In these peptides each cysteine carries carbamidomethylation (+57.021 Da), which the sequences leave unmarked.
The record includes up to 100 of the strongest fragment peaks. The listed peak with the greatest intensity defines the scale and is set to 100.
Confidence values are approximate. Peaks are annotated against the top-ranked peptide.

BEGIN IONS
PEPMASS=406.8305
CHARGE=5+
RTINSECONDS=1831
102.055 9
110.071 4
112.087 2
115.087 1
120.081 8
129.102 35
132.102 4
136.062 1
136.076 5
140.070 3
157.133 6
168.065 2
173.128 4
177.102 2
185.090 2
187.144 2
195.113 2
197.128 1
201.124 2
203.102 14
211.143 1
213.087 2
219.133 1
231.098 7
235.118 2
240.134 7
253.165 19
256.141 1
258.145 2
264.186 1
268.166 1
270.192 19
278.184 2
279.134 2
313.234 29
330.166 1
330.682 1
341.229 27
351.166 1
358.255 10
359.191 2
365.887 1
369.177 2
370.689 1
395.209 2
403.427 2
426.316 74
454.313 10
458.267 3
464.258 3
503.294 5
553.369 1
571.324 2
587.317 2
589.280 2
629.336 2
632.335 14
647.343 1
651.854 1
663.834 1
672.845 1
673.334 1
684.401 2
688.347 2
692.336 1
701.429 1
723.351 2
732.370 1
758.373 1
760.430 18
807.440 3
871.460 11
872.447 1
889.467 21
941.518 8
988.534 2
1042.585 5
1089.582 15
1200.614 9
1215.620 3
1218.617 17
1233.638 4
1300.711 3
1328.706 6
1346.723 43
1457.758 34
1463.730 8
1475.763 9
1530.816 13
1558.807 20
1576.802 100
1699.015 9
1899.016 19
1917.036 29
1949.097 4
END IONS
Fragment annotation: 132.102: y1; 219.133: y2; 503.294: y4; 632.335: y5; 760.430: y6; 889.467: y7; 988.534: y8; 1089.582: y9; 1218.617: y10; 1346.723: y11; 1475.763: y12; 1576.802: y13; 1917.036: y16; 270.192: b2; 341.229: b3; 454.313: b4; 278.184: b5++; 684.401: b6; 1042.585: b9; 571.324: b10++; 1899.016: b16; 201.124: y2-H2O; 330.166: y3-NH3; 871.460: y7-H2O; 872.447: y7-NH3; 1200.614: y10-H2O; 1328.706: y11-H2O; 1457.758: y12-H2O; 1558.807: y13-H2O; 253.165: b2-NH3; 313.234: a3; 426.316: a4; 403.427: prec-NH3^5; 203.102: internal-TE-CO; 213.087: internal-TE-H2O; 231.098: internal-TE; 240.134: internal-EK-H2O; 258.145: internal-EK; 359.191: internal-TEK; 102.055: E immonium; 112.087: R-NH3 immonium
Likeliest peptide: LRAITEKETVEKERQSI (99%)
Mods: none | Molecular formula: C86H152N26O30 | Monoisotopic mass: 2029.1168 Da | Precursor error: -0.3 ppm | Matched intensity: 77% | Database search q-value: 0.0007 | Protein's organism: Mus musculus | Measured neutral mass: 2029.116 Da

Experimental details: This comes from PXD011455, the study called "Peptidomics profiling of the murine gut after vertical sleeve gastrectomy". The origin of the sample is Mus musculus. The study asks whether raised plasma GLP-1 and PYY after bariatric surgery come from changes in gut hormone production. Peptides were profiled in stomach, intestinal regions and pancreas of mice after vertical sleeve gastrectomy or sham surgery. Sample conditions: extract: 80% acetonitrile supernatant, HLB solid phase extraction, reduced and alkylated peptides. The analysis was done without digesting the sample with a protease. Acquisition was done on Q Exactive.